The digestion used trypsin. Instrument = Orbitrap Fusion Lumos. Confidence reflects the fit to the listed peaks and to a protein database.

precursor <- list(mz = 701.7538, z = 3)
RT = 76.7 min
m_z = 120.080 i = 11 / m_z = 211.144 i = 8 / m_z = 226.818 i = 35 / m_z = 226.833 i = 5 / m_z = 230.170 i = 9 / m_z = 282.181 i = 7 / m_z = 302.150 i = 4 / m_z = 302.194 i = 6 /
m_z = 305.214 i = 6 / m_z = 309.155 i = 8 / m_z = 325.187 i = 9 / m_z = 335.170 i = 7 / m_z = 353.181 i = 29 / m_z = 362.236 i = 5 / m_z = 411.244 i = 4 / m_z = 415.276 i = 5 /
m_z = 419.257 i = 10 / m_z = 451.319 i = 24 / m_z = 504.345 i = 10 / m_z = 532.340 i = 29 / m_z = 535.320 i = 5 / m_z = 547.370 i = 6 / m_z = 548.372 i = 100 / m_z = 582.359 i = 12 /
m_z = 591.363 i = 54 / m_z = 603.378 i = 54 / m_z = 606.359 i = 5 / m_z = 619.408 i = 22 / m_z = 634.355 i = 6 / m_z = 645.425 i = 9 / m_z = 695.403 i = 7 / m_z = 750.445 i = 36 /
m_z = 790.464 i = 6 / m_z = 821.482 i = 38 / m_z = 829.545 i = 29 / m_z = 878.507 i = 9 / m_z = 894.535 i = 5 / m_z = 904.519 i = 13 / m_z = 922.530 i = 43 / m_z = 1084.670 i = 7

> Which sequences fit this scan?
(tmtpro)-GGIAFATPPGTPLAPK(tmtpro) - 99%

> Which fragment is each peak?
mz,ion
451.319,y(1)
548.372,y(2)
619.408,y(3)
829.545,y(5)
415.276,y(5) 2+
1084.670,y(8)
591.363,y(9) 2+
362.236,b(1)
419.257,b(2)
532.340,b(3)
603.378,b(4)
750.445,b(5)
821.482,b(6)
922.530,b(7)
582.359,y(9)-H2O 2+
904.519,b(7)-H2O
504.345,a(3)
894.535,a(7)
211.144,internal PL
282.181,internal PLA
353.181,internal TPPG
120.080,imm F
305.214,whole tag

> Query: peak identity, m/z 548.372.
m/z 548.372 is due to y(2), that is, the last 2 residues (PK), charge 1+.